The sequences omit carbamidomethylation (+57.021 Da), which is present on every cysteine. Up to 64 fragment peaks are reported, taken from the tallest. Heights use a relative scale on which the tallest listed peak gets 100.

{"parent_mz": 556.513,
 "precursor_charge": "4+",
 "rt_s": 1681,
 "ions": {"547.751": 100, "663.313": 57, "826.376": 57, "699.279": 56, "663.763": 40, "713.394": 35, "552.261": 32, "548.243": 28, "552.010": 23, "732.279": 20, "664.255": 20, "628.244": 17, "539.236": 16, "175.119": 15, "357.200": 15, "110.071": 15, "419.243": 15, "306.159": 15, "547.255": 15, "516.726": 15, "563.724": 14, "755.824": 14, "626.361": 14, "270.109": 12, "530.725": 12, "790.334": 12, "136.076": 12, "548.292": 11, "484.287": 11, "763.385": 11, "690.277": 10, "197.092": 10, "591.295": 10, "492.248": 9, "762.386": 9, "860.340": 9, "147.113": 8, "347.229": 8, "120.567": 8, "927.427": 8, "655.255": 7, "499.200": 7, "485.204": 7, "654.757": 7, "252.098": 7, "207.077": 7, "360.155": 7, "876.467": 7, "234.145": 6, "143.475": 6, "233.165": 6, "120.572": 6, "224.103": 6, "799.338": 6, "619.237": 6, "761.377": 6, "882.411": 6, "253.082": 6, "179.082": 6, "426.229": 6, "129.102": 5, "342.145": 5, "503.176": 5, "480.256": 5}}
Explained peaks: 147.113 [y1], 234.145 [y2], 347.229 [y3], 484.287 [y4], 626.361 [y6], 713.394 [y7], 357.200 [y7++], 732.279 [b6], 860.340 [b7], 499.200 [b8++], 563.724 [b9++], 628.244 [b10++], 663.763 [b11++], 699.279 [b12++], 755.824 [b13++], 799.338 [b14++], 129.102 [y1-H2O], 619.237 [b10-H2O++], 654.757 [b11-H2O++], 655.255 [b11-NH3++], 690.277 [b12-H2O++], 790.334 [b14-H2O++], 552.010 [prec-H2O++++], 552.261 [prec-NH3++++], 110.071 [Imm-H]
Top hit: EESRDDQHEEAALSAAHLSK (almost certain, 99%)
Elemental formula: C90H143N29O37
Calculated mass: 2222.0200 Da
Share of listed intensity explained: 41%
Cleavages seen: 13 of 19
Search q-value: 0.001
Protein: Mitotic chromosome and X-chromosome-associated protein mix-1 (mix-1, Q09591)
Taxon: Caenorhabditis elegans
Specificity: one end was not made by the enzyme
Residues the ladder does not order: E1-D6

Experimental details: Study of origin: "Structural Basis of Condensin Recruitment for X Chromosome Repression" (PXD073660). Sample organism: Caenorhabditis elegans. Experimental condition: treatment: BS3 cross-linking; dose: 0.5 mM BS3; extract: in-gel trypsin digest of cross-linked bands. Peptides were produced with trypsin as the protease. Data acquired on Orbitrap Ascend.